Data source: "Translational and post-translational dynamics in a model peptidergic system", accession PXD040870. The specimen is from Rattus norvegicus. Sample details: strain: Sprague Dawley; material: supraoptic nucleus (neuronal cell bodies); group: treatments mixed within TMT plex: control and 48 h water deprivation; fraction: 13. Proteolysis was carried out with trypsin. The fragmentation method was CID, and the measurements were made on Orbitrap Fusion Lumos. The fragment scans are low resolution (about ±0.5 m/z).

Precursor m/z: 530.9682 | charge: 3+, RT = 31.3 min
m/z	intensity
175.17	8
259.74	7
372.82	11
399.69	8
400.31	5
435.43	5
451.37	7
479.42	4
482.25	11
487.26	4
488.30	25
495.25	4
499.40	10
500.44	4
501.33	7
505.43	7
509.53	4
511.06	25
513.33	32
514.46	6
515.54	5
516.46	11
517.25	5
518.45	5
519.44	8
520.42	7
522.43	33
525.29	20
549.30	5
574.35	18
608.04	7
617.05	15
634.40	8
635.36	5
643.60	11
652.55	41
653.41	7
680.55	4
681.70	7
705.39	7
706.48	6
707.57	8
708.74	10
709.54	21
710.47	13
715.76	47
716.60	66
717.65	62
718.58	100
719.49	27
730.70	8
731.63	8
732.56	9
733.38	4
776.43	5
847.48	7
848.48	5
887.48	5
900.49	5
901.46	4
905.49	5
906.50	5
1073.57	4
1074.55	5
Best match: [+304.2071]-GRPEAAASSTALR (99%)
Explained intensity: 19%; Backbone bonds with an ion: 8 of 12; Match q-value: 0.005; Residues the ladder does not order: G1-R2, P3-E4, S8-T10
Peak identities:
175.17: y1
259.74: b2(2+)
372.82: b4(2+)
479.42: b7(2+)
501.33: b2-17
525.29: parent-18(3+)
617.05: b10(2+)
634.40: y6
643.60: b11-18(2+)
652.55: b11(2+)
705.39: y7
708.74: b12(2+)
776.43: y8
847.48: y9
1073.57: y11